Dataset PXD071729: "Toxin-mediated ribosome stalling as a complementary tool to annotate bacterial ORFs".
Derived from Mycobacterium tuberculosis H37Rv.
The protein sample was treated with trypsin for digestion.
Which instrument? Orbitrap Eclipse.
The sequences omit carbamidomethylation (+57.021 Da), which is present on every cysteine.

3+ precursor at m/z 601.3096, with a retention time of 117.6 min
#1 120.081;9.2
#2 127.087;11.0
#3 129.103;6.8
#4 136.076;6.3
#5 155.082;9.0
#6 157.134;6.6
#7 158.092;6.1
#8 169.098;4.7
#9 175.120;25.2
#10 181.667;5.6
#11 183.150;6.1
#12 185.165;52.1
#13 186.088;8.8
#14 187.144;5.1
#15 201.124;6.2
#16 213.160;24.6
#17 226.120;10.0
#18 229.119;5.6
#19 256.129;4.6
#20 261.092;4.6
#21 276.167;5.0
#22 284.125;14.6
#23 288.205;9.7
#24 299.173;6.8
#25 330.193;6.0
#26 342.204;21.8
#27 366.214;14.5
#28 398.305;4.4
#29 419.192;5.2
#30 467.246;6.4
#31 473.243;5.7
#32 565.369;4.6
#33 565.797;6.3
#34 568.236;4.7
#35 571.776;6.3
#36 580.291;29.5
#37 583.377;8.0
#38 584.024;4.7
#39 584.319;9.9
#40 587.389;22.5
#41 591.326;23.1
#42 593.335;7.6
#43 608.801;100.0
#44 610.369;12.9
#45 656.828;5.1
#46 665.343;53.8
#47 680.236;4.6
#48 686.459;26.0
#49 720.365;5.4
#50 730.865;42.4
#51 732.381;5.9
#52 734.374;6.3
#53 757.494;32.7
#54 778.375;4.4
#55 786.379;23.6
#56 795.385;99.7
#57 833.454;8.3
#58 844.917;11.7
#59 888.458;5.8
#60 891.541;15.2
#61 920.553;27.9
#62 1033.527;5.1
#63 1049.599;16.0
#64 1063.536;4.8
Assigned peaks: 175.120: y1 +R | 366.214: y6++ | 467.246: y8++ +SD | 580.291: y10++ +PE | 608.801: y11++ +G | 665.343: y12++ +L | 730.865: y13++ +M | 795.385: y14++ +E | 844.917: y15++ +V | 213.160: b2 +LV | 342.204: b3 +E | 473.243: b4 +M | 158.092: y1-NH3 | 571.776: y10-NH3++ | 656.828: y12-NH3++ | 786.379: y14-H2O++ | 185.165: a2 | 127.087: int(GP-CO) | 155.082: int(GP) | 201.124: int(VE-CO) | 229.119: int(VE) | 261.092: int(EM) | 284.125: int(GPE)
Peptide: LVEMLGPESDTLRGER (99%)
PTMs: none; Monoisotopic mass: 1800.9040 Da; Mass error: +1.6 ppm; Share of listed intensity explained: 60%; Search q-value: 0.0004; Protein match: Uncharacterized protein Rv2926c (Rv2926c, P9WL17); Protein's organism: Mycobacterium tuberculosis; Neutral mass: 1800.907 Da